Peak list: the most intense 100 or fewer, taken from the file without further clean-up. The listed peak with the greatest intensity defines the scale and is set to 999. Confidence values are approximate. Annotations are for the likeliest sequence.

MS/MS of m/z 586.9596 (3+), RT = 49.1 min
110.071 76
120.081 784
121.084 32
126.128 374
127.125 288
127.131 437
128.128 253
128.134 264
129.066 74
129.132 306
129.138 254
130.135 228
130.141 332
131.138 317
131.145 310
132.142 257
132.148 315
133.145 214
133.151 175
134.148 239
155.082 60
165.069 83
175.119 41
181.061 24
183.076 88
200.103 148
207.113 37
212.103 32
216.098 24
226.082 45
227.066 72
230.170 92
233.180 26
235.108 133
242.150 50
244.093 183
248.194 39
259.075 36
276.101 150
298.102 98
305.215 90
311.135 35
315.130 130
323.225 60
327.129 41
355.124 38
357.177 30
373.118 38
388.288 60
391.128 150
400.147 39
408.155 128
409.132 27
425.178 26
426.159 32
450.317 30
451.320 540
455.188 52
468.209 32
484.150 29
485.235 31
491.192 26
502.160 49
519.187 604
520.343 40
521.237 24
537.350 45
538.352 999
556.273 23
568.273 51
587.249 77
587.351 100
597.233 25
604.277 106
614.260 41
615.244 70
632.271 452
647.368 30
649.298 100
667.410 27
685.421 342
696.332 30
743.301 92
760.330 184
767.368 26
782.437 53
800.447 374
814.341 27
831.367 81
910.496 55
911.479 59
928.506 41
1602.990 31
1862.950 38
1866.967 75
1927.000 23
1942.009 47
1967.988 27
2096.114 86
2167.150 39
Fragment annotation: 451.320 is y_1; 538.352 is y_2; 685.421 is y_3; 800.447 is y_4; 928.506 is y_5; 276.101 is b_2; 391.128 is b_3; 519.187 is b_4; 632.271 is b_5; 760.330 is b_6; 831.367 is b_7; 520.343 is y_2-H2O; 667.410 is y_3-H2O; 782.437 is y_4-H2O; 910.496 is y_5-H2O; 911.479 is y_5-NH3; 212.103 is b_2-CH4SO; 259.075 is b_2-NH3; 327.129 is b_3-CH4SO; 373.118 is b_3-H2O; 455.188 is b_4-CH4SO; 502.160 is b_4-NH3; 568.273 is b_5-CH4SO; 614.260 is b_5-H2O; 615.244 is b_5-NH3; 696.332 is b_6-CH4SO; 743.301 is b_6-NH3; 767.368 is b_7-CH4SO; 814.341 is b_7-NH3; 491.192 is a_4; 604.277 is a_5; 200.103 is QA internal; 207.113 is FS-CO internal; 216.098 is QD-CO internal; 235.108 is FS internal; 242.150 is QL internal; 244.093 is QD internal; 315.130 is AQD internal; 357.177 is DQL internal; 485.235 is QDQL internal; 120.081 is imm F; 305.215 is tag ion; 126.128 is tag reporter; 127.125 is tag reporter; 127.131 is tag reporter; 128.128 is tag reporter; 128.134 is tag reporter; 129.132 is tag reporter; 129.138 is tag reporter; 130.135 is tag reporter; 130.141 is tag reporter; 131.138 is tag reporter; 131.145 is tag reporter; 132.142 is tag reporter; 132.148 is tag reporter; 133.145 is tag reporter; 133.151 is tag reporter; 134.148 is tag reporter; 121.084 is imm F isotope
Proposed peptide: M[+15.9949]QDQLQAQDFSK[+304.2071]
Chance of being right: 0.99
Other candidates: -
Elemental formula: C68[13C]7H120N18[15N]2O26S | Intensity explained: 84% | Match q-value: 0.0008 | Protein match: EH domain-containing protein 3 (Ehd3, Q8R491) | Protein's organism: Rattus norvegicus | Order not shown by the fragments: M1-Q2

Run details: The origin of the sample is Rattus norvegicus. Recorded for this sample: material: hippocampus; time: young adult (8 weeks old at start); tmt mix: ethanol gavage and water gavage rats; fraction: 10. The sample was digested using trypsin. The measurements were made on Q Exactive HF.